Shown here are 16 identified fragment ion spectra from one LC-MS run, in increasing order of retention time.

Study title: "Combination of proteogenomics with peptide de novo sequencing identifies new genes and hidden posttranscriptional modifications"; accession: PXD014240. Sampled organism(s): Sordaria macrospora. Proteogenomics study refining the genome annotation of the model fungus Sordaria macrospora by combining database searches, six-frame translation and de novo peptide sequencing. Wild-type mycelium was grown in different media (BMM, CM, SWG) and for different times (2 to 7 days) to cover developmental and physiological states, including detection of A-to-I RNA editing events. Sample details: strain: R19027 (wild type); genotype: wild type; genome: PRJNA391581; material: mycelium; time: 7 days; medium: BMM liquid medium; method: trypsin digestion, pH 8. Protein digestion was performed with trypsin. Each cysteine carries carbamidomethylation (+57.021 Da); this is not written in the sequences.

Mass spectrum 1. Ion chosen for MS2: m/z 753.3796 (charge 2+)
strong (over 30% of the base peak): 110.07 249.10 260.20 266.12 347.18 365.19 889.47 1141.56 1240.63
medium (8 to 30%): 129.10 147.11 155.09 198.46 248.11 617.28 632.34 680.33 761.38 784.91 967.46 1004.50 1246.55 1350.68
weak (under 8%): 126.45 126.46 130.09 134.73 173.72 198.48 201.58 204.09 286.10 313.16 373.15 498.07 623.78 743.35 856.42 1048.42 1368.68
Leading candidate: HQVHDKEGWELK (prob. 99%)
Share of listed intensity explained: 83% | Protein match: Methylenetetrahydrofolate dehydrogenase [NAD(+)] (SMACR_00239, A0A8S9A912) | Neutral mass: 1504.745 Da
Interpreted peaks: immonium H at 110.07, y1-18 at 129.10, y1-17 at 130.09, y1 at 147.11, b2-18 at 248.11, b2-17 at 249.10, y2 at 260.20, b2 at 266.12, b3-18 at 347.18, b3 at 365.19, internal EGW at 373.15, b5 at 617.28, b10(2+) at 623.78, y5 at 632.34, b11(2+) at 680.33, y6 at 761.38, b7-18 at 856.42, y7 at 889.47, y8 at 1004.50, y9 at 1141.56, y10 at 1240.63, b10 at 1246.55, y11-18 at 1350.68, y11 at 1368.68

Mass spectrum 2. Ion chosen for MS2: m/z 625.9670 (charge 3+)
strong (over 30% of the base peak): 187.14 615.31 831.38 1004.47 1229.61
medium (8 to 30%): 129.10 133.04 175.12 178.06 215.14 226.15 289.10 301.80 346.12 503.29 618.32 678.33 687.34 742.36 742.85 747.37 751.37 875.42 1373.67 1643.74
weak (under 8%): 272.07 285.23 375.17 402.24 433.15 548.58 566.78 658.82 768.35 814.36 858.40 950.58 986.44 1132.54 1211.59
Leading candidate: TLCQGSPKEQEDTLNR (prob. 99%)
Share of listed intensity explained: 90% | Protein match: SigF-like NTF2-like domain-containing protein (SMACR_00889, A0A8S8ZJH4) | Neutral mass: 1874.879 Da
Interpreted peaks: immonium C(cam) at 133.04, y1 at 175.12, a2 at 187.14, b2 at 215.14, internal PK at 226.15, internal CQ at 289.10, internal CQG at 346.12, b3 at 375.17, y3 at 402.24, internal CQGS at 433.15, y4 at 503.29, y9(2+) at 566.78, y10(2+) at 615.31, y5 at 618.32, y11(2+) at 658.82, y12-18(2+) at 678.33, y12(2+) at 687.34, y13-18(2+) at 742.36, y13-17(2+) at 742.85, y6 at 747.37, y13(2+) at 751.37, y14(2+) at 831.38, y7-17 at 858.40, y7 at 875.42, y8-18 at 986.44, y8 at 1004.47, y9 at 1132.54, y10-18 at 1211.59, y10 at 1229.61, y12 at 1373.67, y14-18 at 1643.74

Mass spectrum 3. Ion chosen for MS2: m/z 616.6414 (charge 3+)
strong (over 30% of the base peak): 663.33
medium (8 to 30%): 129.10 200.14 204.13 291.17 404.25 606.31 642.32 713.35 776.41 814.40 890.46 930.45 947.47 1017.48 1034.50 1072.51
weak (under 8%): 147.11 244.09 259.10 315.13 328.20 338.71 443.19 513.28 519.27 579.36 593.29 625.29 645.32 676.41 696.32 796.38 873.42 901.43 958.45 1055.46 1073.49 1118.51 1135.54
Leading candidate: AKGAANEATSGNLGSDISGK (prob. 99%)
Share of listed intensity explained: 94% | Protein match: LEA domain protein (SMACR_05938, A0A8S8ZK75) | Neutral mass: 1846.902 Da
Interpreted peaks: y1-18 at 129.10, y1 at 147.11, b2 at 200.14, y2 at 204.13, internal SGN at 259.10, y3 at 291.17, internal ANE at 315.13, b4 at 328.20, y4 at 404.25, b6 at 513.28, y5 at 519.27, b13(2+) at 593.29, y6 at 606.31, b7-17 at 625.29, b7 at 642.32, y7-18 at 645.32, y7 at 663.33, b8-17 at 696.32, b8 at 713.35, y8 at 776.41, y17(2+) at 796.38, b9 at 814.40, y9-17 at 873.42, y9 at 890.46, b10 at 901.43, y10-17 at 930.45, y10 at 947.47, b11 at 958.45, y11-17 at 1017.48, y11 at 1034.50, b12-17 at 1055.46, b12 at 1072.51, y12 at 1135.54

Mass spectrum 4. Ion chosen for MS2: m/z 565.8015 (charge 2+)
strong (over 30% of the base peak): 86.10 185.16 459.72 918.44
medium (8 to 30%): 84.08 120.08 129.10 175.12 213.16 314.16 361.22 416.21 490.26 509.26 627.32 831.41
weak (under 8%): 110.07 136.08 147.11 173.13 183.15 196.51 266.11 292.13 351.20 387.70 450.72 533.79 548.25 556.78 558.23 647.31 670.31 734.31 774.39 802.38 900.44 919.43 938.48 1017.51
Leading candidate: LVSGFHESVR (prob. 99%)
Share of listed intensity explained: 81% | Protein match: FAD/NAD(P)-binding domain-containing protein (SMACR_08516, A0A8S8ZU78) | Neutral mass: 1129.588 Da
Interpreted peaks: immonium L/I at 86.10, immonium H at 110.07, immonium F at 120.08, y1 at 175.12, a2 at 185.16, b2 at 213.16, internal SGF at 292.13, y5(2+) at 314.16, y3 at 361.22, y6(2+) at 387.70, y7(2+) at 416.21, y8-18(2+) at 450.72, y8(2+) at 459.72, y4 at 490.26, y9(2+) at 509.26, y5 at 627.32, y6 at 774.39, y7 at 831.41, y8 at 918.44, b9-18 at 938.48, y9 at 1017.51

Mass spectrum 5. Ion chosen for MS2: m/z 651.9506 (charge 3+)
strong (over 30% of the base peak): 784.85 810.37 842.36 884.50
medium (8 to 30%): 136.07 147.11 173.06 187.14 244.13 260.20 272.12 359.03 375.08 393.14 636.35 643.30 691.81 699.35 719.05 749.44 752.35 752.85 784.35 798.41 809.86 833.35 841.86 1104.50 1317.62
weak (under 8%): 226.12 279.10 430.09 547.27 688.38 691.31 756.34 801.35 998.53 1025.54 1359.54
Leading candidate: DGVDGETEEGRDTGEM[Oxidation]LK (prob. 90%)
Share of listed intensity explained: 23% | Protein match: Beta-catenin-like protein 1 N-terminal domain-containing protein (SMACR_08676, A0A8S8ZMN8) | Neutral mass: 1952.830 Da
Interpreted peaks: y1 at 147.11, b2 at 173.06, a3 at 244.13, y2 at 260.20, b3 at 272.12, y12(2+) at 691.31, y14-64(2+) at 752.35, y14(2+) at 784.35, y15-64(2+) at 809.86, y15-17(2+) at 833.35, y15(2+) at 841.86

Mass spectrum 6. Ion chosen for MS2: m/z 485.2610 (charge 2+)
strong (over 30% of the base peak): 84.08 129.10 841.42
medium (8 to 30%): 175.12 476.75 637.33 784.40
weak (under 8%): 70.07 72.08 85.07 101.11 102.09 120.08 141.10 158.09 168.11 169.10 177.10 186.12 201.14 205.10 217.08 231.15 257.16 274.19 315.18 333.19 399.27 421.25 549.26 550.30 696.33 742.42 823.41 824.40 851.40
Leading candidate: KGFSEFVR (prob. 99%)
Share of listed intensity explained: 83% | Protein match: Uncharacterized protein (SMACR_00428, A0A8S8ZR55) | Neutral mass: 968.507 Da
Interpreted peaks: immonium V at 72.08, immonium K-17 at 84.08, a1 at 101.11, immonium F at 120.08, y1-17 at 158.09, b2-18 at 168.11, b2-17 at 169.10, y1 at 175.12, internal GF-28 at 177.10, b2 at 186.12, internal GF at 205.10, internal SE at 217.08, y2-17 at 257.16, y2 at 274.19, b3-18 at 315.18, b3 at 333.19, y3 at 421.25, precursor-17(2+) at 476.75, b5 at 549.26, y4 at 550.30, y5 at 637.33, b6 at 696.33, y6 at 784.40, y7-18 at 823.41, y7-17 at 824.40, y7 at 841.42

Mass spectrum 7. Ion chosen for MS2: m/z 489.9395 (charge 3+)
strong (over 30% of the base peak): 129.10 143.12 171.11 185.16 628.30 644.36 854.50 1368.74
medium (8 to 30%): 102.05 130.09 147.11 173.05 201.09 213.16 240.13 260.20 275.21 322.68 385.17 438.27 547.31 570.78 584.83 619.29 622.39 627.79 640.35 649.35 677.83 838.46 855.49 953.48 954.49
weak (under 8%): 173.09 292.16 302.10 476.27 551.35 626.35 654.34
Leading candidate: VAEGEKPLPASELK (prob. 99%)
Share of listed intensity explained: 68% | Protein match: DNA topoisomerase I (SMACR_04614, A0A8S8ZYZ8) | Neutral mass: 1466.797 Da
Interpreted peaks: immonium E at 102.05, y1-18 at 129.10, y1-17 at 130.09, a2 at 143.12, y1 at 147.11, b2 at 171.11, internal AE-28 at 173.09, internal AE at 201.09, y2 at 260.20, y6(2+) at 322.68, internal PASE at 385.17, y4 at 476.27, y5 at 547.31, y11(2+) at 584.83, y6-18 at 626.35, y12-18(2+) at 640.35, y6 at 644.36, y12(2+) at 649.35, y8 at 854.50, y13 at 1368.74

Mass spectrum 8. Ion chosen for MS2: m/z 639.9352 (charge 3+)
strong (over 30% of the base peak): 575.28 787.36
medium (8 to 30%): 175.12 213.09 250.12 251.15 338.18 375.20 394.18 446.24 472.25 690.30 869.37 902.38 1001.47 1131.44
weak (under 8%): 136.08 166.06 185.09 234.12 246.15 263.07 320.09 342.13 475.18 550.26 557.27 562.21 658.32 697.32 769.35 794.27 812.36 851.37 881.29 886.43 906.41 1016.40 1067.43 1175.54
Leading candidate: IHSPDFDGM[Oxidation]DPDEAAER (prob. 99%)
Share of listed intensity explained: 76% | Protein match: 6-phosphofructo-2-kinase domain-containing protein (SMACR_03247, A0A8S9A1F6) | Neutral mass: 1916.784 Da
Interpreted peaks: y1 at 175.12, internal SP at 185.09, internal PD at 213.09, b2 at 251.15, internal M[Oxidation]D at 263.07, internal DGM[Oxidation] at 320.09, b3 at 338.18, internal PDE at 342.13, y3 at 375.20, y7(2+) at 394.18, y4 at 446.24, internal PDFD at 475.18, b5 at 550.26, y5-18 at 557.27, y5 at 575.28, y6 at 690.30, b6 at 697.32, y7 at 787.36, b7 at 812.36, b8-18 at 851.37, b8 at 869.37, y8 at 902.38, b10 at 1131.44

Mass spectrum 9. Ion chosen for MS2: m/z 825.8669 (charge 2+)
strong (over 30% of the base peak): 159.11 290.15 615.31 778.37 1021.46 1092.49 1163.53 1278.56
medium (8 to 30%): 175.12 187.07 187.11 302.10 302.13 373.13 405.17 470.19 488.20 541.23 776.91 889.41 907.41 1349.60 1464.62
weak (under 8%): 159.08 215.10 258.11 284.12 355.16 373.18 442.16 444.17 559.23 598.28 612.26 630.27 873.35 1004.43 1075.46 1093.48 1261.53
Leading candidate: SVDADAANEYPLDDR (prob. 99%)
Share of listed intensity explained: 95% | Protein match: N-acetyltransferase domain-containing protein (SMACR_08307, A0A8S8ZJC6) | Neutral mass: 1649.719 Da
Interpreted peaks: internal DA-28 at 159.08, a2 at 159.11, y1 at 175.12, internal DA at 187.07, b2 at 187.11, internal VD at 215.10, internal ADA at 258.11, b3-18 at 284.12, y2 at 290.15, internal DAD at 302.10, b3 at 302.13, b4-18 at 355.16, b4 at 373.18, y3 at 405.17, b5-18 at 470.19, b5 at 488.20, b6-18 at 541.23, b6 at 559.23, y5-17 at 598.28, b7-18 at 612.26, y5 at 615.31, b7 at 630.27, y6 at 778.37, b9 at 873.35, y7-18 at 889.41, y7 at 907.41, y8-17 at 1004.43, y8 at 1021.46, y9-17 at 1075.46, y9 at 1092.49, y10 at 1163.53, y11-17 at 1261.53, y11 at 1278.56, y12 at 1349.60, y13 at 1464.62

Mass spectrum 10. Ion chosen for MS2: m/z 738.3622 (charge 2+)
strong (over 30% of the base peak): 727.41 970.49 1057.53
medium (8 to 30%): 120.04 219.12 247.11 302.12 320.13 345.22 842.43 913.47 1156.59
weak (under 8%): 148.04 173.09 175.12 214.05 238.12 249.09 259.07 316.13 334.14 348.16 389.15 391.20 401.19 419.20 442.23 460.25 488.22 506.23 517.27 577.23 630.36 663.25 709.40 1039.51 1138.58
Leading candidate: ATM[Oxidation]VSGADPLGDAVR (prob. 99%)
Share of listed intensity explained: 92% | Protein match: Dolichyl-phosphate-mannose--protein mannosyltransferase (SMACR_02375, A0A8S8ZR10) | Neutral mass: 1474.710 Da
Interpreted peaks: b2 at 173.09, y1 at 175.12, internal M[Oxidation]V-28 at 219.12, internal M[Oxidation]V at 247.11, internal TM[Oxidation] at 249.09, b3-18 at 302.12, internal M[Oxidation]VS-18 at 316.13, b3 at 320.13, internal M[Oxidation]VS at 334.14, y3 at 345.22, internal TM[Oxidation]V at 348.16, b4-18 at 401.19, b5-64 at 442.23, y4 at 460.25, b5-18 at 488.22, b5 at 506.23, y5 at 517.27, y6 at 630.36, y7-18 at 709.40, y7 at 727.41, y8 at 842.43, y9 at 913.47, y10 at 970.49, y11-18 at 1039.51, y11 at 1057.53, y12-18 at 1138.58, y12 at 1156.59

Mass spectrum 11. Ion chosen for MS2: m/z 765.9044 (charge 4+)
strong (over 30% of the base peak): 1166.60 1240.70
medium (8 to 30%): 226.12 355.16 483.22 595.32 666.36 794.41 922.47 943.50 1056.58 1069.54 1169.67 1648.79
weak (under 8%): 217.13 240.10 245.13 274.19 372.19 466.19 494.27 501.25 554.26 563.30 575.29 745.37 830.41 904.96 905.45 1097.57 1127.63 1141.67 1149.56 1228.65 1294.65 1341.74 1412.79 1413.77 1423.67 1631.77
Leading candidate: ATPDGLGPHGVLLLAPQEQPFQQATGYVR (prob. 90%)
Share of listed intensity explained: 68% | Protein match: alcohol dehydrogenase (SMACR_05994, A0A8S8ZUQ5) | Neutral mass: 3059.588 Da
Interpreted peaks: internal PF-28 at 217.13, internal PQ at 226.12, internal PF at 245.13, y2 at 274.19, internal PQE at 355.16, internal PQEQ at 483.22, y4 at 494.27, internal QPFQ at 501.25, y10-17(2+) at 575.29, y5 at 595.32, y6 at 666.36, y7 at 794.41, y8-17 at 905.45, y8 at 922.47, y9 at 1069.54, b12-18 at 1097.57, y10-17 at 1149.56, y10 at 1166.60, b13 at 1228.65, y11 at 1294.65, b14 at 1341.74, b15 at 1412.79, y12 at 1423.67, y14-17 at 1631.77, y14 at 1648.79

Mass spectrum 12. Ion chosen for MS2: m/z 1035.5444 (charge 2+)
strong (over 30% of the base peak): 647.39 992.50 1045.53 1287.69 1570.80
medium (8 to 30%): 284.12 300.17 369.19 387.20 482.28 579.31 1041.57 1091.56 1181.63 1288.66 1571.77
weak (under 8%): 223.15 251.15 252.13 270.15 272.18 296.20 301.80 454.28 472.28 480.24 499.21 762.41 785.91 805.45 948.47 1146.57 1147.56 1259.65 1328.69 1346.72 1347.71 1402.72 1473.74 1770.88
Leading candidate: LWSLPADPVVPTSGSSITSR (prob. 90%)
Share of listed intensity explained: 68% | Protein match: Uncharacterized protein (SMACR_07427, A0A8S8ZP71) | Neutral mass: 2069.074 Da
Interpreted peaks: a2 at 272.18, internal PAD at 284.12, internal PVV at 296.20, b2 at 300.17, b3-18 at 369.19, b3 at 387.20, internal PADPV at 480.24, b4-18 at 482.28, internal PADPVV at 579.31, y16(2+) at 785.91, y10 at 992.50, y11 at 1091.56, y13 at 1287.69, y14 at 1402.72, y15 at 1473.74, y16 at 1570.80

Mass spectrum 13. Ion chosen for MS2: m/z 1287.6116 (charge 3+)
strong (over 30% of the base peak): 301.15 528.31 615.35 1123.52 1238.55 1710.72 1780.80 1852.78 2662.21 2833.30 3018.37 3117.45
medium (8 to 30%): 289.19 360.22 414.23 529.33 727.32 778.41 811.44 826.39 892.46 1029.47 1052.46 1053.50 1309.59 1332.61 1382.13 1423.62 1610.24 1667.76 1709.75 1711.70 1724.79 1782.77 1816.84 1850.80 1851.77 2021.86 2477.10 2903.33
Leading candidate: TQALDDTVNAAVSVGIHFAVAAGNDNADACNYSPAAAAK (prob. 90%)
Share of listed intensity explained: 59% | Protein match: Uncharacterized protein (SMACR_01351, A0A8S8ZR45) | Neutral mass: 3859.813 Da
Interpreted peaks: y3 at 289.19, b3 at 301.15, y4 at 360.22, b4 at 414.23, y6 at 528.31, y7 at 615.35, b7-18 at 727.32, y8 at 778.41, b8-18 at 826.39, y9 at 892.46, b10 at 1029.47, y11 at 1123.52, y12 at 1238.55, y13 at 1309.59, y14 at 1423.62, y17 at 1709.75, y36(2+) at 1780.80, y19 at 1851.77, y21 at 2021.86, y27 at 2662.21, y30 at 2903.33

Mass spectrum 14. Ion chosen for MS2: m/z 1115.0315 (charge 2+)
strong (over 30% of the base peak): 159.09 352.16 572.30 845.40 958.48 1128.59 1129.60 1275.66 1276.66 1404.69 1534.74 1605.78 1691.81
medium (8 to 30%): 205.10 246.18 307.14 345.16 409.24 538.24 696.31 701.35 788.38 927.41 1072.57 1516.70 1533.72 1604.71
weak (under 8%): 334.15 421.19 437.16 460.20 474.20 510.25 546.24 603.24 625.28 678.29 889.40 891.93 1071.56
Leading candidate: FGFWSAEEFGLLGSEYYVK (prob. 99%)
Share of listed intensity explained: 69% | Protein match: Peptide hydrolase (SMACR_01180, A0A8S8ZSW9) | Neutral mass: 2228.048 Da
Interpreted peaks: b2 at 205.10, y2 at 246.18, b3-18 at 334.15, internal WSA at 345.16, b3 at 352.16, y3 at 409.24, a4 at 510.25, b4 at 538.24, y4 at 572.30, b5 at 625.28, b6-18 at 678.29, b6 at 696.31, y5 at 701.35, y6 at 788.38, y7 at 845.40, y8 at 958.48, y9 at 1071.56, y10 at 1128.59, y10 iso1 at 1129.60, y11 at 1275.66, y12 at 1404.69, y13-17 at 1516.70, y13 at 1533.72, y15 at 1691.81

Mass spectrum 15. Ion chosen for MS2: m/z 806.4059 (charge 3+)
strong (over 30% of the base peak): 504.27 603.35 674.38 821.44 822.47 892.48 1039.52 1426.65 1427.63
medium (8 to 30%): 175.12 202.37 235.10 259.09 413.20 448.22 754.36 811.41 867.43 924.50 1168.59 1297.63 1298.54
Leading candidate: [Gln->pyro-Glu]-QTDIKEILDEEEVAFAVTLDR (prob. 99%)
Share of listed intensity explained: 80% | Protein match: Alanine--tRNA ligase (ALA1, A0A8S8ZG11) | Neutral mass: 2416.196 Da
Interpreted peaks: y1 at 175.12, internal EE at 259.09, y4 at 504.27, y5 at 603.35, y6 at 674.38, b13-18(2+) at 754.36, b7 at 811.41, y7 at 821.44, y8 at 892.48, b8 at 924.50, b9 at 1039.52, b10 at 1168.59, b11 at 1297.63, b12 at 1426.65

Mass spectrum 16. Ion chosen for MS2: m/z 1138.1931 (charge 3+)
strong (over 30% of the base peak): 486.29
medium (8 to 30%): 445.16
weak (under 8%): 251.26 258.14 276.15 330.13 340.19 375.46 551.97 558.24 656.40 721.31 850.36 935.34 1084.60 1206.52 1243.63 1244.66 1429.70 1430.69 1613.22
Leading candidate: DDVDIYEINEAFASQCLWCANELGIPLEK (prob. 90%)
Share of listed intensity explained: 88% | Protein match: acetyl-CoA C-acyltransferase (SMACR_03432, A0A8S8ZM99) | Neutral mass: 3411.557 Da
Interpreted peaks: y2-18 at 258.14, y2 at 276.15, b3 at 330.13, internal PLE at 340.19, b4 at 445.16, y4 at 486.29, b5 at 558.24, y6 at 656.40, b6 at 721.31, b7 at 850.36, b10 at 1206.52, y11 at 1243.63, y12 at 1429.70